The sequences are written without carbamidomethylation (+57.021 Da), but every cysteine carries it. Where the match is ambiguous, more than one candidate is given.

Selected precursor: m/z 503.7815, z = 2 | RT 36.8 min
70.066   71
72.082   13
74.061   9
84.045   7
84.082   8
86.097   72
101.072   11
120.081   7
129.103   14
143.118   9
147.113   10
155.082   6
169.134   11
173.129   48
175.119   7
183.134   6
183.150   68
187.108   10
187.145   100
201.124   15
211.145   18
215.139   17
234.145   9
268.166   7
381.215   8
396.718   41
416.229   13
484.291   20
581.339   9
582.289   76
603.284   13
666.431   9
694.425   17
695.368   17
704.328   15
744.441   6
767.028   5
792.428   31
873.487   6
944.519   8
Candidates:
1. TLPIGGSFSK (0.99)
Calculated mass: 1005.5495 Da | Precursor mass error: -1.0 ppm | Backbone bonds with an ion: 6 of 9 | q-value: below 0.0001 | From protein: Prolidase (FUG_LOCUS477616, A0A4E9EKK7) | Organism: Gibberella zeae | Measured neutral mass: 1005.548 Da | Stretches of unproven order: T1-L2, G5-S7
Identified fragments: 70.066 = imm. P, 74.061 = a1, 84.082 = imm. K-NH3, 86.097 = imm. L/I, 120.081 = imm. F, 129.103 = y1-H2O, 147.113 = y1, 183.150 = LP-CO internal, 187.145 = a2, 211.145 = LP internal, 215.139 = b2, 234.145 = y2, 268.166 = PIG internal, 381.215 = y3, 396.718 = y8++, 582.289 = y6, 695.368 = y7, 792.428 = y8

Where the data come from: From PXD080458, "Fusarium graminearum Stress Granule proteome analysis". The sample was taken from Fusarium graminearum. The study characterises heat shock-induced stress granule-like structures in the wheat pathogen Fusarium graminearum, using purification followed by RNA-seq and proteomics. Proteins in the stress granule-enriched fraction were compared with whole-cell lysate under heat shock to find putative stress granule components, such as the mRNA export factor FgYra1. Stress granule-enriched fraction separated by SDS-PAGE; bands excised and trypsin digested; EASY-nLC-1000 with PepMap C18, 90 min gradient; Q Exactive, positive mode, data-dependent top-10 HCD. Experimental condition: extract: stress granule-enriched fraction. The enzyme used for digestion was trypsin. Instrument | Q Exactive.